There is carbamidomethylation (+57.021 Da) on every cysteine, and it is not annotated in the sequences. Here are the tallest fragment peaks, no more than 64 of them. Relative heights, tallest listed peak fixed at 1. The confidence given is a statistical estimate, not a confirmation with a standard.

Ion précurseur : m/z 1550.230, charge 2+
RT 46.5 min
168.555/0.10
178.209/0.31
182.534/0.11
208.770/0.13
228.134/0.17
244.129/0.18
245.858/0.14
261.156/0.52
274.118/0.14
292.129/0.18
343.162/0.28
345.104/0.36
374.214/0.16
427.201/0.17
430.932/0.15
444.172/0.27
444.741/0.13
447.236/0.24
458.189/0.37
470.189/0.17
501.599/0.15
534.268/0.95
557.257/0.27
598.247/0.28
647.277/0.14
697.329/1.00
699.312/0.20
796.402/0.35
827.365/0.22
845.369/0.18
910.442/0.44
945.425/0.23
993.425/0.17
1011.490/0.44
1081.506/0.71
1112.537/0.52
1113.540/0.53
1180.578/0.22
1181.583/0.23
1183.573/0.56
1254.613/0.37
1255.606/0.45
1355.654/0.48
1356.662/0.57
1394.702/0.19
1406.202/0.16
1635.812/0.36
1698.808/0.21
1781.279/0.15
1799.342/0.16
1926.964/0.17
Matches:
- VDDNLSAFTFYQM(+15.99)PVTAATTNVYSWNK, confident
Modified residues: oxidation on M13; Elemental formula: C140H203N33O45S; Monoisotopic mass: 3098.4332 Da; Matched intensity: 67%; Backbone bonds with an ion: 14 of 26
Explained peaks:
261.156 → y2
447.236 → y3
534.268 → y4
697.329 → y5
796.402 → y6
910.442 → y7
1011.490 → y8
1112.537 → y9
1183.573 → y10
1254.613 → y11
1355.654 → y12
1698.808 → y15
444.172 → b4
557.257 → b5
244.129 → y2-17
845.369 → b8-17
945.425 → b9-18
228.134 → NL internal
274.118 → SW internal
292.129 → YQ internal
343.162 → DNL internal
345.104 → DDN internal
458.189 → DDNL internal
1113.540 → y9 isotope
1255.606 → y11 isotope
1356.662 → y12 isotope

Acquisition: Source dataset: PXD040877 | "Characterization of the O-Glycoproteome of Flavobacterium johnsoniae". The sample originates from Flavobacterium johnsoniae UW101. The proteins were cleaved with trypsin. The data come from Orbitrap Fusion Lumos.